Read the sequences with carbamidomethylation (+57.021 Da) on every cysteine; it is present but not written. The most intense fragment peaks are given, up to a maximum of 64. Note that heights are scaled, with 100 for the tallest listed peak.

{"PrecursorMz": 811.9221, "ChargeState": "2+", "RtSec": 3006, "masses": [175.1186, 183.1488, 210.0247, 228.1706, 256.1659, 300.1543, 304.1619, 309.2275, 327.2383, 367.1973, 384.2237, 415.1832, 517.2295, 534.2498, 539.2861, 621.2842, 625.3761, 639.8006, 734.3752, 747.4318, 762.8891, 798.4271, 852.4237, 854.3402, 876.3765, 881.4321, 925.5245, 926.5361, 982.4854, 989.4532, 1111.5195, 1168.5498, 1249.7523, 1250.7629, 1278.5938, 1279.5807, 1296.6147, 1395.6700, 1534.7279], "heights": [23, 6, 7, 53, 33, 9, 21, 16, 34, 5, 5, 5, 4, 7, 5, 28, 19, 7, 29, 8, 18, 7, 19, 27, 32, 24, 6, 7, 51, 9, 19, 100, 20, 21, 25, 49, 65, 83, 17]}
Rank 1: VKVQGETFLSTEER (99%)
Formula: C70H115N19O25; Calculated monoisotopic mass: 1621.8312 Da; Precursor error: -0.9 ppm; Bonds covered: 11 of 13; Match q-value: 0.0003; Source protein: Alpha-2-macroglobulin (LOC106580921, A0A1S3NRT6); Protein's organism: Salmo salar; Residues whose order the peaks leave open: V1-K2, T11-E12
Identified fragments: 175.12 = y1; 304.16 = y2; 534.25 = y4; 621.28 = y5; 734.38 = y6; 881.43 = y7; 982.49 = y8; 1111.52 = y9; 1168.55 = y10; 1296.61 = y11; 1395.67 = y12; 228.17 = b2; 327.24 = b3; 517.23 = y4-NH3; 1278.59 = y11-H2O; 1279.58 = y11-NH3; 639.80 = y11-H2O(2+); 309.23 = b3-H2O

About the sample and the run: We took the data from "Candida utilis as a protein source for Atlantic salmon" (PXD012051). This one is from Salmo salar. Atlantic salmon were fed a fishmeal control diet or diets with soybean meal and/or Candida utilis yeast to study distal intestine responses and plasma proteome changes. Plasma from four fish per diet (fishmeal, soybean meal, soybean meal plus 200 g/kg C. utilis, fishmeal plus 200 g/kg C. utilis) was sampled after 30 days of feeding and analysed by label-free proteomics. The sample: material: blood plasma. The sample was digested using trypsin. Measured on Q Exactive.